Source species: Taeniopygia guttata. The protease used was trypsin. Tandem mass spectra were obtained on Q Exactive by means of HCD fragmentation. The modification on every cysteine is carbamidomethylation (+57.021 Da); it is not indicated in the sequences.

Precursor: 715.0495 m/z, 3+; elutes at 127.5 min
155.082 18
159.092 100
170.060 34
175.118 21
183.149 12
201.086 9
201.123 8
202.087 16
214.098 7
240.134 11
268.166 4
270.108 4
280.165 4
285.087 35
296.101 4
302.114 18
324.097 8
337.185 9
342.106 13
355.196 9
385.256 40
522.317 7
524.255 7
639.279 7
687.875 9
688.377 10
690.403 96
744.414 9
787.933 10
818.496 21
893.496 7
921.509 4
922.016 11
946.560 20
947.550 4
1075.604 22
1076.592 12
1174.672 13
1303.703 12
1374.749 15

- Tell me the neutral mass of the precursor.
  2142.127 Da, the result of (m/z minus 1.00728) times 3.

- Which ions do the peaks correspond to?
  155.082 -> GP internal | 159.092 -> imm. W | 175.118 -> y1 | 201.086 -> AE internal | 201.123 -> LS internal | 268.166 -> GPL internal | 270.108 -> DGP internal | 302.114 -> b2 | 355.196 -> GPLS internal | 385.256 -> y3 | 522.317 -> y4 | 687.875 -> y12++ | 688.377 -> y12++ M+1 | 690.403 -> y6 | 744.414 -> y13++ | 787.933 -> y14++ | 818.496 -> y7 | 921.509 -> y17++ | 946.560 -> y8 | 1075.604 -> y9 | 1174.672 -> y10 | 1303.703 -> y11 | 1374.749 -> y12

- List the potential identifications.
  WDGPLSLAEVEQKPAHPLR (99%)